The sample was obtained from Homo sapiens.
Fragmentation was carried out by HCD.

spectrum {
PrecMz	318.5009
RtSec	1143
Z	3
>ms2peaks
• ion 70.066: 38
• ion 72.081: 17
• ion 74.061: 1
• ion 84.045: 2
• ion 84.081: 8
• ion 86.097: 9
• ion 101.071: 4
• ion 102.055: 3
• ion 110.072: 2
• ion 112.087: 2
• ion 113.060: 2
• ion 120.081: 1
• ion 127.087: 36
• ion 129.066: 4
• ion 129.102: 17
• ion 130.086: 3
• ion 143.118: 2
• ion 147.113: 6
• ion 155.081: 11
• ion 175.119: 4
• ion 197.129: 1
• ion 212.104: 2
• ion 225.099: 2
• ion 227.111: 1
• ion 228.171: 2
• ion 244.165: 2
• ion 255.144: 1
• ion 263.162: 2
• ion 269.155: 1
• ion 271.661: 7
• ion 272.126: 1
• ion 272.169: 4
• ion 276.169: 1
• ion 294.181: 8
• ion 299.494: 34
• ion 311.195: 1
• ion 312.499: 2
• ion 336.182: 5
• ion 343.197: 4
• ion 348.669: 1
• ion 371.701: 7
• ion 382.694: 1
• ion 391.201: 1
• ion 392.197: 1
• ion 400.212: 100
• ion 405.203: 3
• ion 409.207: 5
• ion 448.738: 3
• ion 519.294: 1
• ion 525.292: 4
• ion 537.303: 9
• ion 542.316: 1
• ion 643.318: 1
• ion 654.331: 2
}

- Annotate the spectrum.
  400.21 (y8 2+), 70.07 (imm P), 127.09 (a2), 299.49 (y9 3+), 155.08 (b2), 271.66 (y5 2+), 371.70 (y7 2+), 336.18 (y6 2+), 129.07 (internal GA), 272.17 (y2), 101.07 (internal GA-CO), 525.29 (y5-NH3), 175.12 (y1), 448.74 (y9 2+), 102.06 (imm E), 312.50 (precursor-H2O 3+), 112.09 (imm R-NH3), 84.05 (imm E-H2O), 212.10 (b3), 654.33 (y6-NH3), 542.32 (y5), 255.14 (y2-NH3)

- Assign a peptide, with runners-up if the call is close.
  {"GPGAEGGRPR": 0.99}